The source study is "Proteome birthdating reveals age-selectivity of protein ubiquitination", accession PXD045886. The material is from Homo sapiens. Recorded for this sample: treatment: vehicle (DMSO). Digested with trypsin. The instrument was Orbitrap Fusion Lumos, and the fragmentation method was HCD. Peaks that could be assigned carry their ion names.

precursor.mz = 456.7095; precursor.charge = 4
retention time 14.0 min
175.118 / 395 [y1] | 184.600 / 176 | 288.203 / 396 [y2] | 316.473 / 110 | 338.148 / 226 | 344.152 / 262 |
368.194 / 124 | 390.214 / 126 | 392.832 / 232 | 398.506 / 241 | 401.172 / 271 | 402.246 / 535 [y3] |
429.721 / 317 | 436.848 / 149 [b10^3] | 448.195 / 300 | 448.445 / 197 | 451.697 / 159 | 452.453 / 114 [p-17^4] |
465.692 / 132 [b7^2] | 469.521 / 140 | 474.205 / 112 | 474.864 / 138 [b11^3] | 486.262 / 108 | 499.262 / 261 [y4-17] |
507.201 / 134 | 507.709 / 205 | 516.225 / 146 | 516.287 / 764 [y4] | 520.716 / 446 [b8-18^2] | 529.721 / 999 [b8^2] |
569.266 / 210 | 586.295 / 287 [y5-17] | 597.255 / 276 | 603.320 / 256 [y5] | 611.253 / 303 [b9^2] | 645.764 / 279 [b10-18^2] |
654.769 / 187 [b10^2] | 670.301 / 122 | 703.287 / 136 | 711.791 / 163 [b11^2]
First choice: AC(+57.02)HHWHTQYSNNIR - 99%
Mods: carbamidomethylation on C2
Molecular formula: C78H110N28O22S
Calculated mass: 1822.8070 Da
Mass error: +1.0 ppm
Source protein: Ubiquitin-like modifier-activating enzyme 1 (UBA1, P22314)
Position in protein: 710-723
Organism: Homo sapiens
Neutral mass: 1822.809 Da
Cleavage: one end was not made by the enzyme